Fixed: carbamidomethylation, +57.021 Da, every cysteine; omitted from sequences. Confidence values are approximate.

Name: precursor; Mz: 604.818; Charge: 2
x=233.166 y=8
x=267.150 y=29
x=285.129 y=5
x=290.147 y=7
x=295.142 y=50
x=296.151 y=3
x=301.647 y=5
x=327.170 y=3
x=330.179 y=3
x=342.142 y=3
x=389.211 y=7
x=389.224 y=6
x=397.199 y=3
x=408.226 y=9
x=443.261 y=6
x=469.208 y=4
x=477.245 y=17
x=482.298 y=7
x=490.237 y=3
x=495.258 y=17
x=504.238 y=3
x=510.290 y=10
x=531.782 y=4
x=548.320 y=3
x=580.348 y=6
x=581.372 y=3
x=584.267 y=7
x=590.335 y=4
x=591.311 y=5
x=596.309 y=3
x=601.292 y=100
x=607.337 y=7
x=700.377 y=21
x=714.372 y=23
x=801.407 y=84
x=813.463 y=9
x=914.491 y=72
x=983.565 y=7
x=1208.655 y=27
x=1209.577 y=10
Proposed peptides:
* FFLSLPDVDR | 0.99
Molecular formula: C57H85N13O16
Share of listed intensity explained: 72%
Bonds covered: 7 of 9
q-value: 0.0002
Peptide ends: one end was not made by the enzyme
Interpreted peaks:
x=233.166 y=8 <n/a>
x=267.150 y=29 <a2>
x=285.129 y=5 <n/a>
x=290.147 y=7 <y2>
x=295.142 y=50 <b2>
x=296.151 y=3 <n/a>
x=301.647 y=5 <n/a>
x=327.170 y=3 <n/a>
x=330.179 y=3 <n/a>
x=342.142 y=3 <n/a>
x=389.211 y=7 <y3>
x=389.224 y=6 <n/a>
x=397.199 y=3 <n/a>
x=408.226 y=9 <b3>
x=443.261 y=6 <n/a>
x=469.208 y=4 <n/a>
x=477.245 y=17 <b4-H2O>
x=482.298 y=7 <n/a>
x=490.237 y=3 <n/a>
x=495.258 y=17 <b4>
x=504.238 y=3 <y4>
x=510.290 y=10 <n/a>
x=531.782 y=4 <n/a>
x=548.320 y=3 <n/a>
x=580.348 y=6 <n/a>
x=581.372 y=3 <n/a>
x=584.267 y=7 <y5-NH3>
x=590.335 y=4 <b5-H2O>
x=591.311 y=5 <n/a>
x=596.309 y=3 <parent-NH3++>
x=601.292 y=100 <y5>
x=607.337 y=7 <n/a>
x=700.377 y=21 <n/a>
x=714.372 y=23 <y6>
x=801.407 y=84 <y7>
x=813.463 y=9 <n/a>
x=914.491 y=72 <y8>
x=983.565 y=7 <n/a>
x=1208.655 y=27 <n/a>
x=1209.577 y=10 <n/a>

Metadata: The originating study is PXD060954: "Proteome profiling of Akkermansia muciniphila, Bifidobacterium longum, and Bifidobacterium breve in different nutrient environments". Sample: Akkermansia muciniphila ATCC BAA-835. Conditions of this sample: strain: ATCC BAA-835; treatment: monoculture; medium: BHI base medium; material: cell pellet; time: 24 h. The peptides result from digestion with trypsin. The peptides were measured on timsTOF Pro.